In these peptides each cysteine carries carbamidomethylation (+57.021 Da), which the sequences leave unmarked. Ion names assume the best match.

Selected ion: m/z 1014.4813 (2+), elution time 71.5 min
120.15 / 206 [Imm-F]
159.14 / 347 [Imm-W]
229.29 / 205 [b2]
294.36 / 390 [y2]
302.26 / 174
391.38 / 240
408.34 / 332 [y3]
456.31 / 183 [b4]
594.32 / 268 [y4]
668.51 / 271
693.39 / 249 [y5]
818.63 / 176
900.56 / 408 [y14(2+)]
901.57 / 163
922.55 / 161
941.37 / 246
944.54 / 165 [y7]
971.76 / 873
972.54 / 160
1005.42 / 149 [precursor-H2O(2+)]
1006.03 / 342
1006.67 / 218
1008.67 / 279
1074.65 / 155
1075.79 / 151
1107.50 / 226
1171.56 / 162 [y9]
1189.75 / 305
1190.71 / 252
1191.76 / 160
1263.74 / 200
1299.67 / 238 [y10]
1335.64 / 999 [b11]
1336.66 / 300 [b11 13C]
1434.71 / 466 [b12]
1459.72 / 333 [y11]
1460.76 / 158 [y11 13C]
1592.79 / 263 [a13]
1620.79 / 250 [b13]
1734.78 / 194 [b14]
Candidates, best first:
#1 LDLNLCQQVNDVWNFK and a sodium ion in place of a proton (+21.982 Da), position not fixed by the fragments [highly likely, 90%]
Source protein: Beta-ureidopropionase (UPB1, Q9UBR1); Organism: Homo sapiens; Precursor neutral mass: 2026.948 Da

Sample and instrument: Species of origin: Homo sapiens. For digestion, trypsin was used. Instrument = Orbitrap Fusion; fragmentation = HCD. Fragment tolerance: 0.5 m/z.